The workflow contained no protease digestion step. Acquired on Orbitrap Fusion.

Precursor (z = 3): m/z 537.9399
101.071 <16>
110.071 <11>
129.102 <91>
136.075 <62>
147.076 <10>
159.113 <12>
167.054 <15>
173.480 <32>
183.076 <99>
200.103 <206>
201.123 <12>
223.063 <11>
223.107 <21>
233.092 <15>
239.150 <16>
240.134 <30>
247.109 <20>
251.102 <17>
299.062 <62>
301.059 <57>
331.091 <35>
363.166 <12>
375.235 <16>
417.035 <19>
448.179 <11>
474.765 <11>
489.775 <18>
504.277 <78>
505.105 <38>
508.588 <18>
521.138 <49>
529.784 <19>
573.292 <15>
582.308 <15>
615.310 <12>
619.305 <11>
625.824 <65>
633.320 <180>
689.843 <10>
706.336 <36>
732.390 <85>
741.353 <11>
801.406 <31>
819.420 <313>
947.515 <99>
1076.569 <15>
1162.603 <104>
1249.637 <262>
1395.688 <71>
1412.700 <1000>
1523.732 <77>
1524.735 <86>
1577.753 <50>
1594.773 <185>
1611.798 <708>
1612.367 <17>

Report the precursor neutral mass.
1610.798 Da, found by subtracting 1.00728 from the m/z and multiplying the difference by 3.

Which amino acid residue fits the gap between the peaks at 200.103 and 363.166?
Peak-to-peak difference 163.063; matches tyrosine (Y), residue mass 163.063.

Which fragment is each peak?
101.07: immonium Q | 136.08: immonium Y | 183.08: b2-17 | 200.10: b2 | 201.12: y2-18 | 223.11: internal-YS-28 | 233.09: internal-YS-18 | 251.10: internal-YS | 363.17: b3 | 375.24: y3 | 504.28: y4 | 573.29: y10-17^2 | 615.31: y5-18 | 633.32: y5 | 732.39: y6 | 801.41: y7-18 | 819.42: y7 | 947.52: y8 | 1162.60: y10 | 1249.64: y11 | 1412.70: y12 | 1523.73: y13-17 | 1524.74: y13-17+i | 1611.80: p

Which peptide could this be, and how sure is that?
AQYSSQKSVEERSL (confidence 0.99)